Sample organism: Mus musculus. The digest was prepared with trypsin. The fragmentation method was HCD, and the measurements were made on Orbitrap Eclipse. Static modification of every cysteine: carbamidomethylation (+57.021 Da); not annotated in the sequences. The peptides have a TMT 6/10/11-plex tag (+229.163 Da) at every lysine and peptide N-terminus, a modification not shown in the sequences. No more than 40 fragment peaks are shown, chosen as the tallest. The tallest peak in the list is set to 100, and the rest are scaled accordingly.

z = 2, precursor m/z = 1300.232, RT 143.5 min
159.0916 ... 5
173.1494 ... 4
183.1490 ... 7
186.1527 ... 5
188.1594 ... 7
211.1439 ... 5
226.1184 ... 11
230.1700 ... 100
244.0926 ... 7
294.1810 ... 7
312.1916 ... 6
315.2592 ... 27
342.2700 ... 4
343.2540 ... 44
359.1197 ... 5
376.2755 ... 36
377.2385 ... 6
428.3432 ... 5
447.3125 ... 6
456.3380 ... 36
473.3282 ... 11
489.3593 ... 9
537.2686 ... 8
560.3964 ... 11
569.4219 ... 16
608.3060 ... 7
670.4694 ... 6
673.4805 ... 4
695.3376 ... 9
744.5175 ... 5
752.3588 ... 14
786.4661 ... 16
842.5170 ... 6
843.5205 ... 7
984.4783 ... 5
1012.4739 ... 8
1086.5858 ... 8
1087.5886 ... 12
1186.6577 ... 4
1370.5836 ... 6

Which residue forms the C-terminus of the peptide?
Lysine (K)

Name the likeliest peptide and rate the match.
{"IIITGDEDVDQDQALALAIK": "99%"}

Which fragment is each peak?
230.1700 → cleaved tag
244.0926 → int(DQ)
315.2592 → a1
343.2540 → b1
359.1197 → int(DQD)
376.2755 → y1
428.3432 → a2
456.3380 → b2
489.3593 → y2
560.3964 → y3
569.4219 → b3
670.4694 → b4
673.4805 → y4
744.5175 → y5
842.5170 → b6
1086.5858 → b8

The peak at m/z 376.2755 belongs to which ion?
mz=376.2755; ion=y1; description=the last residue (K), charge 1+

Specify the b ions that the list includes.
b1, b2, b3, b4, b6 and b8.

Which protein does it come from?
Band 4.1-like protein 1 (Epb41l1, Q9Z2H5), residues 826 to 845.

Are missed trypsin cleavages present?
No site was missed.